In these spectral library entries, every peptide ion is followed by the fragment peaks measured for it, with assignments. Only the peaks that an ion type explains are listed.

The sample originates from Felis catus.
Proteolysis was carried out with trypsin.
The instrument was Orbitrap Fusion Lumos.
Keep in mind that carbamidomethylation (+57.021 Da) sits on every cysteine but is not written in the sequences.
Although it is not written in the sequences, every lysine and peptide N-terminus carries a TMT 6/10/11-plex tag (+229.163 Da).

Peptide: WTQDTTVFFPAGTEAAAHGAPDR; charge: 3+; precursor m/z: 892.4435
110.07 12 <imm(H)>; 120.08 55 <imm(F)>; 175.12 14 <y1>; 230.17 100 <tag ion>; 515.26 23 <y5>; 645.36 17 <b3>; 760.38 23 <b4>; 794.39 21 <y8>; 865.42 30 <y9>; 944.46 53 <b6-H2O>;
962.47 35 <b6>; 1061.55 66 <b7>; 1152.54 28 <y12>; 1208.61 57 <b8>; 1223.57 22 <y13>; 1320.63 89 <y14>
Reliability: near certain

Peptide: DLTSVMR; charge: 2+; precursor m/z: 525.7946
104.05 21 <imm(M)>; 112.09 9 <imm(R-NH3)>; 158.09 26 <y1-NH3>; 175.12 100 <y1>; 230.17 87 <tag ion>; 289.13 38 <y2-NH3>; 306.16 8 <y2>; 345.20 37 <b1>; 430.29 11 <a2>; 492.26 15 <y4>;
516.79 27 <parent-H2O^2+>; 541.32 11 <b3-H2O>; 559.33 22 <b3>; 593.31 15 <y5>; 628.35 48 <b4-H2O>; 646.36 93 <b4>; 706.39 90 <y6>; 717.44 23 <a5>; 727.42 37 <b5-H2O>; 745.43 90 <b5>;
876.47 39 <b6>
Reliability: near certain